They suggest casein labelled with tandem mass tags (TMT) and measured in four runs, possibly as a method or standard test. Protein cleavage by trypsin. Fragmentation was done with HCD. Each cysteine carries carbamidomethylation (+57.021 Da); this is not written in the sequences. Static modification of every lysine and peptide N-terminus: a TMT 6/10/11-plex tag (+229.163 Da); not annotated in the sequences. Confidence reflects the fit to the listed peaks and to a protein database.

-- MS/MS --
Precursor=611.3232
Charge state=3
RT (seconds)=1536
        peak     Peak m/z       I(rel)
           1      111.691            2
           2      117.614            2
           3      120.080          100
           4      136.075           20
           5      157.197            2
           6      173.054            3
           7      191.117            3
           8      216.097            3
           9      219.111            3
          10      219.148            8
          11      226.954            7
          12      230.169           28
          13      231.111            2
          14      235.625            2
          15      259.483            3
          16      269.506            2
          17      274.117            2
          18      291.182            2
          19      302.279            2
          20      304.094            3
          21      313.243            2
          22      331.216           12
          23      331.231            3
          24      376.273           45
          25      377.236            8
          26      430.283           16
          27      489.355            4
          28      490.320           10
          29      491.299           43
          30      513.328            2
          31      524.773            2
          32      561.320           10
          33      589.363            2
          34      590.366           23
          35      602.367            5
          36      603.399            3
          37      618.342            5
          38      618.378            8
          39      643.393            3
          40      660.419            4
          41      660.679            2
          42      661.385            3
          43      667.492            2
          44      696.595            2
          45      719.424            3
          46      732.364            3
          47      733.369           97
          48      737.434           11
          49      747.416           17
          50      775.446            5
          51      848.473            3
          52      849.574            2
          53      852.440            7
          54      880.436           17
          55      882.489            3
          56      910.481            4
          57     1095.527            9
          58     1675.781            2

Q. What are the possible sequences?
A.
* TVM[Oxidation]GDFAQFVDK (99%)

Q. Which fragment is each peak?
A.
mz,ion
376.273,y1
491.299,y2
590.366,y3
737.434,y4
331.216,b1
430.283,b2
1095.527,b8
719.424,y4-H2O
848.473,y5-NH3
173.054,internal-GD
191.117,internal-FA-CO
219.111,internal-FA
120.080,immonium F
230.169,tag ion

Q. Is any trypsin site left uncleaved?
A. It has none.

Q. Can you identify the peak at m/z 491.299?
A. The ion observed at m/z 491.299 is y2. It represents the last 2 residues (DK), charge 1+.

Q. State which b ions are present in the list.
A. b1, b2 and b8.